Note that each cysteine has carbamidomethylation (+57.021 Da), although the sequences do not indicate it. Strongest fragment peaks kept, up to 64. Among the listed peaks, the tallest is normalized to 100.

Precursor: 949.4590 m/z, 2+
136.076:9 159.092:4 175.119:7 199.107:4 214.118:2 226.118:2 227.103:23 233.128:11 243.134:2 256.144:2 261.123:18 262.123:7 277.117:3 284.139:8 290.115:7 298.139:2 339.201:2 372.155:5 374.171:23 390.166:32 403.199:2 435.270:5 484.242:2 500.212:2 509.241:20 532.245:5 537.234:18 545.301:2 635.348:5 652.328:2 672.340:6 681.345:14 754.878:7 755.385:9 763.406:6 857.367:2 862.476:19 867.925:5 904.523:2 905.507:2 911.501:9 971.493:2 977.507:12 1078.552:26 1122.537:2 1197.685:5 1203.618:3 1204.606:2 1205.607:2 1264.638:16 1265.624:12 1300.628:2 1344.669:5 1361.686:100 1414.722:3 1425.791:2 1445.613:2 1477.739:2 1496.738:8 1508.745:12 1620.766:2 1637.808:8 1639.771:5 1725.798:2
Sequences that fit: {"YPEFPWTDVQAEIFR": 0.99}
Intensity explained: 81%
Cleavages seen: 12 of 14
Source protein: Tubulin--tyrosine ligase-like protein 12 (TTLL12, Q14166)
Species: Homo sapiens
Observed mass: 1896.903 Da
Peaks accounted for:
* 1361.686 = y11
* 390.166 = b3
* 1078.552 = y9
* 227.103 = int. PE
* 374.171 = int. PEF
* 509.241 = a4
* 862.476 = y7
* 537.234 = b4
* 261.123 = b2
* 1264.638 = y10
* 681.345 = y11^2
* 977.507 = y8
* 1508.745 = y12
* 233.128 = a2
* 136.076 = immonium Y
* 755.385 = y12^2 13C
* 284.139 = int. PW
* 1637.808 = y13
* 754.878 = y12^2
* 175.119 = y1
* 672.340 = y11-H2O^2
* 763.406 = y6
* 372.155 = b3-H2O
* 435.270 = y3
* 635.348 = y5
* 867.925 = y14^2
* 1344.669 = y11-NH3
* 159.092 = immonium W
* 199.107 = int. PE-CO
* 277.117 = int. EF
* 256.144 = int. PW-CO
* 243.134 = int. EI
* 1620.766 = y13-NH3
* 500.212 = int. PWTD

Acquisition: Sampled organism(s): Homo sapiens. Experimental condition: run type: fraction series; strain: Hep3B; material: cells; health: hepatocellular carcinoma; method: Q Exactive, data-dependent LC-MS/MS; fraction: fraction 12. Fragmentation method: HCD.